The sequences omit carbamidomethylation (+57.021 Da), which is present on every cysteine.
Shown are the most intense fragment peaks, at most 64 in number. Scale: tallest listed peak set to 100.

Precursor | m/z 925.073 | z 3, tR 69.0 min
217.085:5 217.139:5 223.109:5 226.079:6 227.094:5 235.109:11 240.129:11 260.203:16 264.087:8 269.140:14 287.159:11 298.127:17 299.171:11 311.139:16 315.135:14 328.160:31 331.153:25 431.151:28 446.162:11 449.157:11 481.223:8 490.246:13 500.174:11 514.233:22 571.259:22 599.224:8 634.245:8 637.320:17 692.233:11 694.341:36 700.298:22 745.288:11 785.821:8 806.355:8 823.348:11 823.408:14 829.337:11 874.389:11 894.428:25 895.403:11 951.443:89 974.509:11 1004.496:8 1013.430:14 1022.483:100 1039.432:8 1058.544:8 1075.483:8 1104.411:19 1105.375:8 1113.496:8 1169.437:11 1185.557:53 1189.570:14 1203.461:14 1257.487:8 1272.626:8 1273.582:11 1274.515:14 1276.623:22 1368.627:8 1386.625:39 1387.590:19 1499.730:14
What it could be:
* AQQWGEEDCVALNSYAGAEGFDDIK, probability 99%
Molecular formula: C119H173N31O44S; Theoretical neutral mass: 2772.1973 Da; Share of listed intensity explained: 58%; Bonds covered: 16 of 24; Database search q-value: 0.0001; Taxon: Oncorhynchus mykiss; Precursor neutral mass: 2772.197 Da; Order not shown by the fragments: A1-Q3, D8-C9, N13-S14, A18-E19, D22-K25
Ion assignments:
1022.483  y(10)
951.443  y(9)
1185.557  y(11)
1386.625  y(13)
694.341  y(6)
328.160  b(3)
894.428  y(8)
514.233  b(4)
700.298  b(6)
571.259  b(5)
1104.411  b(9)
1387.590  b(12)
637.320  y(5)
311.139  b(3)-NH3
1203.461  b(10)
1499.730  y(14)
1274.515  b(11)
490.246  y(4)
829.337  b(7)
235.109  int(YA)
299.171  int(ALN)
806.355  y(7)-NH3
1257.487  b(11)-NH3
1368.627  y(13)-H2O

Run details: The sample was obtained from Oncorhynchus mykiss. Rainbow trout were bath-exposed to Yersinia ruckeri biotype 1 (CSF007-82) or biotype 2 (A7959-11), or mock-exposed to sterile broth, and the posterior intestinal mucosa was sampled to profile proteome changes. Pools of three fish form three biological replicates per group; these runs are the information-dependent acquisition runs at 3 days post exposure. The sample: material: posterior intestinal mucosa; treatment: mock exposure (sterile tryptic soya broth); time: 3 days post exposure; extract: FASP tryptic digest. For digestion, trypsin was used. The measurements were made on TripleTOF 5600.